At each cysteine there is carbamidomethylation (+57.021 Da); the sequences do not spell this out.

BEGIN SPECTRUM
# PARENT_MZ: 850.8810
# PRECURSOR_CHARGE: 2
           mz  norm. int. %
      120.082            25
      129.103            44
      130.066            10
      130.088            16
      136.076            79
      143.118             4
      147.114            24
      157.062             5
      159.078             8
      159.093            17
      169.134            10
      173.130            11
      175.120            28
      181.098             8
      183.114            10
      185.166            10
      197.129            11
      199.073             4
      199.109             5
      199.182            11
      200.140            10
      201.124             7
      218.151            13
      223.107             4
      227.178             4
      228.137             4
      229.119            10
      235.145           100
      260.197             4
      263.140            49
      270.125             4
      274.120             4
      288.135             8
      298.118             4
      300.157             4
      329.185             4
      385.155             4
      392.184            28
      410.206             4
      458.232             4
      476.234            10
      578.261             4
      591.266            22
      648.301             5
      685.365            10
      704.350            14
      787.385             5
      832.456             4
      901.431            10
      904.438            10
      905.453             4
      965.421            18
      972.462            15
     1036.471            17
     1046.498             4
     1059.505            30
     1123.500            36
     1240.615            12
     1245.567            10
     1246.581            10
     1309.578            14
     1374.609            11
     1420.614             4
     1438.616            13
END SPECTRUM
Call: YVEWSANM[+15.9949]LDEEAK
Certainty: high
Other possibilities: none close
Error: +4.4 ppm
Explained intensity: 70%
Bonds covered: 10 of 13
Precursor neutral mass: 1699.747 Da
Order not fixed by the main ion series: Y1-V2, N7-M8
Assigned peaks: 147.114 -> y1 +K; 218.151 -> y2 +A; 476.234 -> y4 +EE; 591.266 -> y5 +D; 704.350 -> y6 +L; 965.421 -> y8 +NM[+15.9949]; 1036.471 -> y9 +A; 1123.500 -> y10 +S; 1309.578 -> y11 +W; 1438.616 -> y12 +E; 263.140 -> b2 +YV; 392.184 -> b3 +E; 578.261 -> b4 +W; 129.103 -> y1-H2O; 130.088 -> y1-NH3; 200.140 -> y2-H2O; 201.124 -> y2-NH3; 329.185 -> y3-H2O; 458.232 -> y4-H2O; 787.385 -> y7-CH4SO; 901.431 -> y8-CH4SO; 972.462 -> y9-CH4SO; 1059.505 -> y10-CH4SO; 1420.614 -> y12-H2O; 1046.498 -> b9-CH4SO; 235.145 -> a2; 159.078 -> internal SA; 229.119 -> internal VE; 274.120 -> internal WS; 136.076 -> Imm-Y; 159.093 -> Imm-W

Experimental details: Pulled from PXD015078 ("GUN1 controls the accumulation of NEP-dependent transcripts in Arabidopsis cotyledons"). The biological material was derived from Arabidopsis thaliana. Experimental condition: strain: Col-0; genotype: wild type; material: seedlings (cotyledons); treatment: lincomycin; time: 6 days after sowing; extract: soluble protein fraction. Cleaved with trypsin. These spectra were measured on Q Exactive.